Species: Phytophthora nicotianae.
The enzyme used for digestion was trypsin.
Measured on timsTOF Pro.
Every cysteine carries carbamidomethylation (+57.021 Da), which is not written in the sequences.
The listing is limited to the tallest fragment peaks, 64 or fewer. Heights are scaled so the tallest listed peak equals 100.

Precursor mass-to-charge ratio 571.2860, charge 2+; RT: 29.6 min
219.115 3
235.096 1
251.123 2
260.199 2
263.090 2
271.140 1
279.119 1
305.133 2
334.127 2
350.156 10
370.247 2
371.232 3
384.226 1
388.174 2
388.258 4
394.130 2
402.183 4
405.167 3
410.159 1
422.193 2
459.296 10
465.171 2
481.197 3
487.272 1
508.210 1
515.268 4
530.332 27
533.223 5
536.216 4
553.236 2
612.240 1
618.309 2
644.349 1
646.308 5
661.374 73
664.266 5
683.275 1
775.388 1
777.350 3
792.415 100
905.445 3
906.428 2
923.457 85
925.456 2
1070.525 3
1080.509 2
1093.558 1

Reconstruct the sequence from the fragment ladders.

From precursor m/z 571.2860 and charge 2+, the neutral mass comes to 1140.557 Da.

y ladder, read from the C-terminal end, beginning with water plus a proton (19.018):
y2 260.199: +241.181 = a gap that fits K + L/I (order open)
y3 388.258: +128.059 = Q
y4 459.296: +71.038 = A
y5 530.332: +71.036 = A
y6 661.374: +131.042 = M
y7 792.415: +131.041 = M
y8 923.457: +131.042 = M
y9 1070.525: +147.068 = F
Subtract the last y ion from the whole peptide (MH+): 71.04 = A

The b ions, taken from the N-terminus, build up from a proton (1.007):
b2 219.115: +218.108 = a gap that fits A + F (order open)
b3 350.156: +131.041 = M
b4 481.197: +131.041 = M
b5 612.240: +131.043 = M
b6 683.275: +71.035 = A

From these steps alone: AFMMMAAQ[241.181].

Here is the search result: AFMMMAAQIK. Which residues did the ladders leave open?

241.181 = IK (calculated 241.179)
Total: 1140.549 Da calculated, 1140.557 Da from the precursor.

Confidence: 99%
Peak assignments: 792.415 [y7] | 923.457 [y8] | 661.374 [y6] | 530.332 [y5] | 459.296 [y4] | 350.156 [b3] | 402.183 [internal MAAQ] | 388.258 [y3] | 1070.525 [y9] | 405.167 [internal MMAA] | 219.115 [b2] | 481.197 [b4] | 371.232 [y3-NH3] | 465.171 [internal MMMA] | 334.127 [internal MMA] | 394.130 [internal MMM] | 370.247 [y3-H2O] | 263.090 [internal MM] | 251.123 [internal FM-CO] | 906.428 [y8-NH3] | 260.199 [y2] | 271.140 [internal AAQ] | 384.226 [internal AAQI] | 235.096 [internal MM-CO] | 683.275 [b6] | 775.388 [y7-NH3] | 644.349 [y6-NH3] | 279.119 [internal FM] | 410.159 [internal FMM] | 612.240 [b5]